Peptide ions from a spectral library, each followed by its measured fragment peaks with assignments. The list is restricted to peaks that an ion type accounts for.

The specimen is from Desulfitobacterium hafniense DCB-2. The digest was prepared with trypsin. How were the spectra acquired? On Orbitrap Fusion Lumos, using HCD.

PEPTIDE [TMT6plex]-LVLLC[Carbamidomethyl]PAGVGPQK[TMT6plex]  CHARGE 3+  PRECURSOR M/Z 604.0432
101.07:46 [Imm-Q]
133.04:338 [Imm-C(cam)]
141.10:129 [int(PA-CO)]
155.08:85 [int(GP)]
169.10:179 [int(PA)]
226.12:400 [int(PQ)]
230.17:574 [intact tag]
283.14:54 [int(GPQ)]
292.69:64 [y3-NH3++]
301.20:254 [y3++]
315.26:104 [a1]
329.13:70 [int(C[Carbamidomethyl]PA)]
329.71:102 [y4++]
343.26:264 [b1]
376.28:557 [y1]
414.33:61 [a2]
442.33:514 [b2]
487.31:164 [y2-NH3]
504.34:420 [y2]
527.42:70 [a3]
555.41:932 [b3]
601.39:525 [y3]
640.50:55 [a4]
658.41:932 [y4]
668.50:999 [b4]
757.48:61 [y5]
800.53:226 [a5]
814.50:225 [y6]
828.53:813 [b5]
885.54:54 [y7]
982.59:82 [y8]
996.62:79 [b7]
997.62:82 [b7 isotope]
1053.64:152 [b8]
1054.64:175 [b8 isotope]
Chance of being right: 99%

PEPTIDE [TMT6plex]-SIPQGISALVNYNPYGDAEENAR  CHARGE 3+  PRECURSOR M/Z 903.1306
136.08:173 [Imm-Y]
158.09:48 [y1-NH3]
175.12:159 [y1]
214.12:62 [int(VN)]
226.12:82 [int(PQ)]
230.17:56 [intact tag]
246.16:65 [y2]
250.12:87 [int(NY-CO)]
272.16:59 [int(ISA)]
278.12:112 [int(NY)]
283.14:80 [int(PQG)]
317.21:220 [b1]
343.18:67 [y3-NH3]
360.20:149 [y3]
396.23:50 [int(IPQG)]
402.30:157 [a2]
412.28:49 [b2-H2O]
430.29:863 [b2]
433.18:90 [int(PYGD)]
489.25:162 [y4]
618.29:68 [y5]
627.41:58 [a4]
655.40:514 [b4]
689.33:615 [y6]
695.40:50 [b5-NH3]
712.43:999 [b5]
797.52:123 [a6]
804.36:88 [y7]
825.51:245 [b6]
861.38:372 [y8]
894.53:180 [b7-H2O]
912.54:232 [b7]
955.59:79 [a8]
965.57:123 [b8-H2O]
983.58:494 [b8]
1024.44:239 [y9]
1096.67:262 [b9]
1103.49:70 [y10-H2O]
1104.47:84 [y10-NH3]
1121.50:917 [y10]
1195.74:73 [b10]
1218.52:86 [y11-NH3]
1235.54:255 [y11]
1309.78:60 [b11]
1398.60:108 [y12]
1512.65:125 [y13]
Chance of being right: 99%